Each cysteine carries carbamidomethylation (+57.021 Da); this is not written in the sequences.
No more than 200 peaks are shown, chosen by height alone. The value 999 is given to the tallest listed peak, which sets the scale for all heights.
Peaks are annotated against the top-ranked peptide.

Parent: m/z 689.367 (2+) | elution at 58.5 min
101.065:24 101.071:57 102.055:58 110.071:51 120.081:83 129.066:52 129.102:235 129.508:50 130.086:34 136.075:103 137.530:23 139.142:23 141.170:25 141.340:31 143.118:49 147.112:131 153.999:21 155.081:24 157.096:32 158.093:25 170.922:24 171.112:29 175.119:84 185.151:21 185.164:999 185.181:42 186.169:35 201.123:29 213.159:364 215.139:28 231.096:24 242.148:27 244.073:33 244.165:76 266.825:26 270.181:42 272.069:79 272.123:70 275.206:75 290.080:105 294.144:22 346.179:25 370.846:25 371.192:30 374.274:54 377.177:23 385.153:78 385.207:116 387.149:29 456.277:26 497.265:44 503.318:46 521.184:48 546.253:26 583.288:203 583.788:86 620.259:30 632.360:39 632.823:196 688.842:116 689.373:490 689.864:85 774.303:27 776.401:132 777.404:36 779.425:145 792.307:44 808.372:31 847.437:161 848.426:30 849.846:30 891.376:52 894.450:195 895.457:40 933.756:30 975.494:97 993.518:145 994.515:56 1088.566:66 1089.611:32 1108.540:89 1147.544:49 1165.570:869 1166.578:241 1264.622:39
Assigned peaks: 147.11 (y1 +K), 275.21 (y2 +K), 374.27 (y3 +V), 503.32 (y4 +E), 632.36 (y5 +E), 779.43 (y6 +F), 894.45 (y7 +D), 993.52 (y8 +V), 497.27 (y8++), 1108.54 (y9 +D), 1165.57 (y10 +G), 583.29 (y10++), 1264.62 (y11 +V), 632.82 (y11++), 213.16 (b2 +LV), 270.18 (b3 +G), 385.21 (b4 +D), 129.10 (y1-H2O), 130.09 (y1-NH3), 1147.54 (y10-H2O), 185.16 (a2), 157.10 (int(VG)), 272.12 (int(VGD)), 371.19 (int(VGDV)), 387.15 (int(GDVD)), 521.18 (int(DFEE)), 102.06 (imm. E), 120.08 (imm. F), 186.17 (a2 isotope), 583.79 (y10++ isotope), 895.46 (y7 isotope), 994.52 (y8 isotope), 1166.58 (y10 isotope)
Candidate peptides:
  LVGDVDFEEVKK: near certain
Modified residues: none; Elemental formula: C62H100N14O21; Measured neutral mass: 1376.719 Da

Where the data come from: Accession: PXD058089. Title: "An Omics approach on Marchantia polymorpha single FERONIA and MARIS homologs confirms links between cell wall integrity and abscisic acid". organism=Marchantia polymorpha. Conditions of this sample: run type: fraction series; material: thallus with rhizoids; pooled conditions: Tak-1, Tak-2, Mpfer-1, Mpmri-1; extract: strong cation exchange fractionation; fraction: SCX fraction 7. The enzyme used for digestion was trypsin. How were the spectra acquired? On Q Exactive Plus, using HCD.